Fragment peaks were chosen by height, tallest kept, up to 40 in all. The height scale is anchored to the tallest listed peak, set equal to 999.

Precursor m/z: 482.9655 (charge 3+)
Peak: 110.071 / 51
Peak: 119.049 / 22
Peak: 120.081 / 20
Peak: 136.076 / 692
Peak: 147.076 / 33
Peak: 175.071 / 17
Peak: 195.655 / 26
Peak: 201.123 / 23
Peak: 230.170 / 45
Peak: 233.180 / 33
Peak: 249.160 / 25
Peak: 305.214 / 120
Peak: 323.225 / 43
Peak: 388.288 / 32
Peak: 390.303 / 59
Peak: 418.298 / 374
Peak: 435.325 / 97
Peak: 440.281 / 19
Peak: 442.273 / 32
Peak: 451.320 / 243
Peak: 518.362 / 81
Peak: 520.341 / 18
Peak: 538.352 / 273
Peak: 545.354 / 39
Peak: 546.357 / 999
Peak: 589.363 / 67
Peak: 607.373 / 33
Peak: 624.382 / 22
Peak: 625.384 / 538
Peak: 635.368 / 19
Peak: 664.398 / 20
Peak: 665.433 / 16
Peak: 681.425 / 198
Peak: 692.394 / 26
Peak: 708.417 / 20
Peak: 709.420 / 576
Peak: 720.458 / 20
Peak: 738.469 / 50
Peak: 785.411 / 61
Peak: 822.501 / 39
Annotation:
136.08,Imm-Y
147.08,internal SS-CO
175.07,internal SS
201.12,internal LS
305.21,whole tag
390.30,a1
418.30,b1
451.32,y1
518.36,a2
520.34,y2-H2O
538.35,y2
546.36,b2
607.37,y3-H2O
625.38,y3
681.43,a3
692.39,b3-NH3
709.42,b3
720.46,y4-H2O
738.47,y4
822.50,b4
Peptide matches:
  [+304.2071]-LQYLSSK[+304.2071] - 99%
Modified residues: a TMTpro tag on the N-terminus and a TMTpro tag on K7
Calculated monoisotopic mass: 1445.8739 Da
Intensity explained: 86%
Bonds covered: 6 of 6
Protein: AMP deaminase 2 (Ampd2, Q02356)
Observed mass: 1445.875 Da

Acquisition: The analysed material came from Rattus norvegicus. Experimental condition: material: hippocampus; time: aged (70 weeks old at start); tmt mix: ethanol gavage and water gavage rats; fraction: 18. For digestion, trypsin was used. MS instrument: Q Exactive HF.